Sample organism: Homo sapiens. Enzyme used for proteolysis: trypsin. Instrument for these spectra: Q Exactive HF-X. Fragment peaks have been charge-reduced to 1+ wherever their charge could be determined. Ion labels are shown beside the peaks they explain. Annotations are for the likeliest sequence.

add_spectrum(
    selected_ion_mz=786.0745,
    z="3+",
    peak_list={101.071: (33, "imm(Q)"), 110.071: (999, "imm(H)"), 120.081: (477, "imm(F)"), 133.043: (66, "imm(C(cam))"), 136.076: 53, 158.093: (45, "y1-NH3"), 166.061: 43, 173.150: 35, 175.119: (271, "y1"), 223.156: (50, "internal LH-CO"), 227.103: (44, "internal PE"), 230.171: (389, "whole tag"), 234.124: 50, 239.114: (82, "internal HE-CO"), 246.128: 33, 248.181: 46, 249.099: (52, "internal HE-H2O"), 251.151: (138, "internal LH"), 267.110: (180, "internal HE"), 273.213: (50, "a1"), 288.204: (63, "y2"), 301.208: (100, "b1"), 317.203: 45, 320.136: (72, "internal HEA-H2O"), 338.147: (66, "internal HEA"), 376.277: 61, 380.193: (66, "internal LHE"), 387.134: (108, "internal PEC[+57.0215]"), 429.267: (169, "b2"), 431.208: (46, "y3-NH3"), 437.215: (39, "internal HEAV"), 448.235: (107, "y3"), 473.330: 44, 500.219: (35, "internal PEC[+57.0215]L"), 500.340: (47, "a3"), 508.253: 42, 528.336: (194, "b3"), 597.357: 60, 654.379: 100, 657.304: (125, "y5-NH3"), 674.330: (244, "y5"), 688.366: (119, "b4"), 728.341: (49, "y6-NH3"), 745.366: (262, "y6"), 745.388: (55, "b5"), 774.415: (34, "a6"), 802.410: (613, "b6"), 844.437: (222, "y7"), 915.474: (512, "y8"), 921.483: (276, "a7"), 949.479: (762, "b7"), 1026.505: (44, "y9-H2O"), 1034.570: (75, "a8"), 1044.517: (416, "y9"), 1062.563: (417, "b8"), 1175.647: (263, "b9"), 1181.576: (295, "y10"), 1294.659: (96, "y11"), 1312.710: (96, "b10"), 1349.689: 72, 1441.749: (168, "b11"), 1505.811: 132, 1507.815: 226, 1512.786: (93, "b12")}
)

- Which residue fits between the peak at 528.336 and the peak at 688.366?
  Measured gap 160.030 versus residue mass 160.031: a match to cysteine (C) with carbamidomethylation.

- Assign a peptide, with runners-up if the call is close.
  [+229.1629]-AQVC[+57.0215]GGFILHEAVAPEC[+57.0215]LR
Confidence in the match: confident